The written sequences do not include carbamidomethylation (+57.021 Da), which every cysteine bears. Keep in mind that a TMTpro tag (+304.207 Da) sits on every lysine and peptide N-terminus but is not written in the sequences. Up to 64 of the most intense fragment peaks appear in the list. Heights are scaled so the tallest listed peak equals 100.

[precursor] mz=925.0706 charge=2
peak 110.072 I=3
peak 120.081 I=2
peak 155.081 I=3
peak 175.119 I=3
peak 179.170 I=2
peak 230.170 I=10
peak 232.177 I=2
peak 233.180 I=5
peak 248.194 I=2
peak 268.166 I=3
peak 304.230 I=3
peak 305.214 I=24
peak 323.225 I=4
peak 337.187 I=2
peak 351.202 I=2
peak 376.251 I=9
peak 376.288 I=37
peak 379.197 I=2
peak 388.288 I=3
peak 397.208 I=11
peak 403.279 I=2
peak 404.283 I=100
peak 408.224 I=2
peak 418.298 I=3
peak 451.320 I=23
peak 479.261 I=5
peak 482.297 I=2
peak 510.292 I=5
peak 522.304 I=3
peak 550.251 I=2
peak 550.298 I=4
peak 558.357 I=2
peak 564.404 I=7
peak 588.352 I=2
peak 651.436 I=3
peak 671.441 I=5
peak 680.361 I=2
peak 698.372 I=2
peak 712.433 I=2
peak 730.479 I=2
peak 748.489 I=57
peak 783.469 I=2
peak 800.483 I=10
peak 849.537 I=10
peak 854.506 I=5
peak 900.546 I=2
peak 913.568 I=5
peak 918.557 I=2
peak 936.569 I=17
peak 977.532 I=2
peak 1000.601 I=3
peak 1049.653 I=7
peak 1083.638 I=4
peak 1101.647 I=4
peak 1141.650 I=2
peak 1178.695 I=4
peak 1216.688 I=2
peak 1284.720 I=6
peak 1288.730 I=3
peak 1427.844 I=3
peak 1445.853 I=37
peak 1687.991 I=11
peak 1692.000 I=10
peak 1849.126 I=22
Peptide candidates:
#1 VPGLEISTPSLK (prob. 0.99)
Mods: only the fixed ones
Error: +2.6 ppm
Explained intensity: 76%
Cleavages seen: 10 of 11
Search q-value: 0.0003
Protein match: Periaxin (PRX, A0A9F2R1V2)
Taxon: Python bivittatus
Residues whose order the peaks leave open: P2-G3
Annotation:
y1: 451.320
y2: 564.404
y3: 651.436
y4: 748.489
y5: 849.537
y6: 936.569
y7: 1049.653
y8: 1178.695
y11: 1445.853
b1: 404.283
b3: 558.357
b4: 671.441
b5: 800.483
b6: 913.568
b7: 1000.601
b8: 1101.647
y4-H2O: 730.479
y6-H2O: 918.557
y11-H2O: 1427.844
b8-H2O: 1083.638
a1: 376.288
parent: 1849.126
internal PG: 155.081
internal PGL: 268.166
internal PGLE: 397.208
internal PGLEI: 510.292
tag ion: 305.214

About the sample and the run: Organism of origin: Python bivittatus. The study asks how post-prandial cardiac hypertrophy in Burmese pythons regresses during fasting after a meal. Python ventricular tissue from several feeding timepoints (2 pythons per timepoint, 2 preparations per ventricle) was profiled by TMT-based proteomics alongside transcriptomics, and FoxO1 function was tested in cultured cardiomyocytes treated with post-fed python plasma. Sample details: material: heart ventricle tissue; mixed: pooled feeding timepoints (TMT multiplex). For digestion, trypsin was used. The instrument used was Q Exactive HF-X. Peaks come from MaxQuant's processed lists, in which most multiply charged fragments are given as 1+.